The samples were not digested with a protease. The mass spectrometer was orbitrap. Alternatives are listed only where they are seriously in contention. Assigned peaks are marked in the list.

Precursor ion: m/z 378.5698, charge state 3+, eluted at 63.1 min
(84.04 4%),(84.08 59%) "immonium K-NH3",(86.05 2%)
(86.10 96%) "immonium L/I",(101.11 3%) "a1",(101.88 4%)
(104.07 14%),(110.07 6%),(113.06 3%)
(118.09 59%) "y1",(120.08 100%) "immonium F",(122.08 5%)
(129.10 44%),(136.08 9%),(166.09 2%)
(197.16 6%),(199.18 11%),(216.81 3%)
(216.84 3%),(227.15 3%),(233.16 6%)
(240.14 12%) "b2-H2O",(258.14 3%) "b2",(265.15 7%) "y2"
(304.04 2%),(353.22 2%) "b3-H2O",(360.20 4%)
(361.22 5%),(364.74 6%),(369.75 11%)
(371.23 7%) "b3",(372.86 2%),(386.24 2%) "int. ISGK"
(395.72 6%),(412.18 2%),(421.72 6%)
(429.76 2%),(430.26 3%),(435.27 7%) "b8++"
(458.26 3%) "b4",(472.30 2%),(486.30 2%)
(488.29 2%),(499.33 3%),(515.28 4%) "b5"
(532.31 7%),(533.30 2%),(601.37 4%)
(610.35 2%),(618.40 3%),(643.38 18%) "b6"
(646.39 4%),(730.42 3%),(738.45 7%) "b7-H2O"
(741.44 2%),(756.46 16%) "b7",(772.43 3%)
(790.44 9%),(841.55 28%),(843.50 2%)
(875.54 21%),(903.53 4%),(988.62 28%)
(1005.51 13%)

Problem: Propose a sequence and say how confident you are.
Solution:
1) KEISGKIIFV (confident)

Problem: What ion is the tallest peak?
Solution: m/z 120.08 is labelled immonium F, which refers to the immonium ion of phenylalanine.

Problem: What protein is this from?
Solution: Polyadenylate-binding protein 4 (PABPC4, Q13310), residues 254 to 263.